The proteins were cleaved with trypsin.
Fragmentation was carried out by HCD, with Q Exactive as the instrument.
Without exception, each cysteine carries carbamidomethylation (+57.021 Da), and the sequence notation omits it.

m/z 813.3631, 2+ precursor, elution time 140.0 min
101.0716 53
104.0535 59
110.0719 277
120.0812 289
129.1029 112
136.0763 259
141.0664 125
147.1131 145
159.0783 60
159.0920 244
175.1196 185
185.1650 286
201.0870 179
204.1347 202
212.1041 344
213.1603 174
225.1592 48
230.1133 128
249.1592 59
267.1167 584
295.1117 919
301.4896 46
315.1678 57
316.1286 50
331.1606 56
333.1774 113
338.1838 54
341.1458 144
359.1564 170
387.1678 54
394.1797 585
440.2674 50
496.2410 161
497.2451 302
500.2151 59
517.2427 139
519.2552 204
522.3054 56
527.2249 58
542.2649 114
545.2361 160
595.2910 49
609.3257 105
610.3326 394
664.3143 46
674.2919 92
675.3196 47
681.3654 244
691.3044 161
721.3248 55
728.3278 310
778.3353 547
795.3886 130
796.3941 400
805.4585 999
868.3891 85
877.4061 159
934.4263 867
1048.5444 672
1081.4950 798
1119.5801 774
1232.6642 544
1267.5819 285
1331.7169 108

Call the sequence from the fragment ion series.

The precursor, m/z 813.3631 with charge state 2+, has neutral mass 1624.712 Da.

Beginning at water plus a proton (19.018), read the y ions from the C-terminus:
y1 147.1131: +128.0953 = K
y2 204.1347: +57.0216 = G
y3 333.1774: +129.0427 = E
y4 519.2552: +186.0778 = W
y6 691.3044: +172.0492 = a gap that could be D + G
y7 778.3353: +87.0309 = S
y8 877.4061: +99.0708 = V
y9 934.4263: +57.0202 = G
y10 1081.4950: +147.0687 = F
y11 1267.5819: +186.0869 = W
From the last y ion to the whole peptide (MH+): 358.14 = residues left unassigned

Reading the b ions from the N-terminus, with a proton (1.007) as the start:
b2 159.0783: +158.0710 = a gap that could be A + S, or G + T
b3 230.1133: +71.0350 = A
b4 359.1564: +129.0431 = E
b5 545.2361: +186.0797 = W

Result: [gap 158.0710]AEWFGVS[gap 172.0492]WEGK, incomplete where a mass is shown.

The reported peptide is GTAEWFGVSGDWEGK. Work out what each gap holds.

- GT: calculated 158.069, observed 158.0710
- GD: calculated 172.048, observed 172.0492
Its calculated mass is 1624.716 Da, and the precursor gives 1624.712.

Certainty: confident, 99%
Peaks accounted for:
imm F	120.0812
y1-H2O	129.1029
b2-H2O	141.0664
y1	147.1131
b2	159.0783
imm W	159.0920
y2	204.1347
b3-H2O	212.1041
b3	230.1133
y3-H2O	315.1678
a4	331.1606
y3	333.1774
b4-H2O	341.1458
b4	359.1564
internal-AEW	387.1678
a5	517.2427
y4	519.2552
b5-H2O	527.2249
b5	545.2361
b6-H2O	674.2919
y6	691.3044
y7	778.3353
y8	877.4061
y9	934.4263
y10	1081.4950
y11	1267.5819